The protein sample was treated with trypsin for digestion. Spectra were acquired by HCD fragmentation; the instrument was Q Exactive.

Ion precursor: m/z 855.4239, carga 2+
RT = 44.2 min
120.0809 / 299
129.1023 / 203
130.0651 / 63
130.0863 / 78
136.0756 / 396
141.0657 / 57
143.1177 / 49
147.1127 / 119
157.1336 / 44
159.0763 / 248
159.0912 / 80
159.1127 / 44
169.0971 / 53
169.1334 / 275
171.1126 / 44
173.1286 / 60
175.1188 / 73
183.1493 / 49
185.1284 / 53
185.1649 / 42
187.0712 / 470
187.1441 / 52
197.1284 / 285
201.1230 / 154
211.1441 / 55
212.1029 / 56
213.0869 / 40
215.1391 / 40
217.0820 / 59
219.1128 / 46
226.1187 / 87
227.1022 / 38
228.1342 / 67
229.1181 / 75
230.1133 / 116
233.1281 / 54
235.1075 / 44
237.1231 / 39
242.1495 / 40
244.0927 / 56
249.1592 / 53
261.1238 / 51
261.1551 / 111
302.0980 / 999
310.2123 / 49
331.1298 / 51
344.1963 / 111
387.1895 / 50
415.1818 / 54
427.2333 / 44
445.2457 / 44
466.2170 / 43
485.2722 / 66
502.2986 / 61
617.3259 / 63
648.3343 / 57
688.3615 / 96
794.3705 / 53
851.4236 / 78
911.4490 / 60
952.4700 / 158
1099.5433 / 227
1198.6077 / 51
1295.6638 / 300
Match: DADLPVFTYADQLNK - almost certain, 99%
Modified residues: none | Elemental formula: C77H116N18O26 | Monoisotopic mass: 1708.8308 Da | Share of listed intensity explained: 77% | Bond coverage: 12 of 14
Annotated peaks: 120.0809 = Imm-F, 129.1023 = y1-H2O, 130.0863 = y1-NH3, 136.0756 = Imm-Y, 147.1127 = y1, 159.0763 = a2, 169.1334 = int PV-CO, 183.1493 = int LP-CO, 187.0712 = b2, 197.1284 = int PV, 201.1230 = int DL-CO, 211.1441 = int LP, 228.1342 = int LN, 229.1181 = int DL, 235.1075 = int YA, 242.1495 = int QL, 244.0927 = int DQ, 261.1551 = y2, 302.0980 = b3, 310.2123 = int LPV, 344.1963 = int PVF, 387.1895 = a4, 415.1818 = b4, 445.2457 = int PVFT, 485.2722 = y4-NH3, 502.2986 = y4, 617.3259 = y5, 648.3343 = y11 2+, 688.3615 = y6, 851.4236 = y7, 952.4700 = y8, 1099.5433 = y9, 1198.6077 = y10, 1295.6638 = y11